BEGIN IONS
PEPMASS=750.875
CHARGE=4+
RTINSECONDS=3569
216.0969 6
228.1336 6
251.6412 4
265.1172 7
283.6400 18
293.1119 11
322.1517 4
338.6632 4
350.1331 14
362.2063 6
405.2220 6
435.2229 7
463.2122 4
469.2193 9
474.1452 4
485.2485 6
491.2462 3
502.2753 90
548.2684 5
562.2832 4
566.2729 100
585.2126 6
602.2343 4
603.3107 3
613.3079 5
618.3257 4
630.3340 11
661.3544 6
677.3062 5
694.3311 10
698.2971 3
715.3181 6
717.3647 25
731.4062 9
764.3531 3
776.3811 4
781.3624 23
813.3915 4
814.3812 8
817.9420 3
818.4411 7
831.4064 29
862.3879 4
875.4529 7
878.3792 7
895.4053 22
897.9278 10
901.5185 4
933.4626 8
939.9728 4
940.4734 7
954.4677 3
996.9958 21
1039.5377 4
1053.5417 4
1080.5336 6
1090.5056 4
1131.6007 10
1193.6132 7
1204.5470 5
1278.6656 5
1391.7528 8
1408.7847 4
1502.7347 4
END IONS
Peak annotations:
216.0969: SQ internal
228.1336: NI internal
251.6412: y4-CH4SO^2+
265.1172: YE-CO internal
283.6400: y4^2+
293.1119: YE internal
322.1517: y2
350.1331: YEG internal
362.2063: b3
405.2220: y3-CH4SO
469.2193: y3
474.1452: DDEN internal
491.2462: b4
502.2753: y4-CH4SO
548.2684: b5
566.2729: y4
630.3340: y5-CH4SO
661.3544: b6
677.3062: y5-NH3
694.3311: y5
717.3647: y6-CH4SO
781.3624: y6
817.9420: b15^2+
831.4064: y7-CH4SO
875.4529: b16^2+
878.3792: y7-NH3
895.4053: y7
939.9728: b17^2+
940.4734: b17^2+ isotope
996.9958: b18^2+
1053.5417: b19^2+
1131.6007: b11
1278.6656: b12
1391.7528: b13
Match: VVYEGLKGGLDFLKDDENINSQPFM[Oxidation]R
Estimated confidence: very strong
Chemical formula: C133H206N34O43S; Bonds covered: 17 of 25; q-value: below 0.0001; Precursor neutral mass: 2999.471 Da

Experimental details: Origin (species): Phaeodactylum tricornutum. Recorded for this sample: material: cells. Peptides were generated by digestion with trypsin. Instrument = Q Exactive Plus.